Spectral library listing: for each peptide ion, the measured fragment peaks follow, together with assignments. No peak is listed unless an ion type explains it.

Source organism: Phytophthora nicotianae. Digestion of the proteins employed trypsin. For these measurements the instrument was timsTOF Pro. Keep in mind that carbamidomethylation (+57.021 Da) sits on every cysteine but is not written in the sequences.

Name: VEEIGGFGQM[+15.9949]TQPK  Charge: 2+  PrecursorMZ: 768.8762
201.126/4 "a2";
358.164/21 "b3";
473.273/3 "y4";
620.303/3 "y5";
704.361/5 "a7";
732.355/15 "b7";
748.369/6 "y6";
759.868/4 "precursor-H2O(2+)";
760.371/16 "precursor-NH3(2+)";
805.386/30 "y7";
952.456/20 "y8";
992.465/3 "y9-NH3";
1002.500/6 "y10-CH4SO";
1009.482/16 "y9";
1066.506/55 "y10";
1165.526/3 "b11";
1179.577/21 "y11";
1293.593/4 "b12";
1308.644/22 "y12";
1437.659/11 "y13";
1536.740/100 "precursor"
Assignment confidence: almost certain, 99%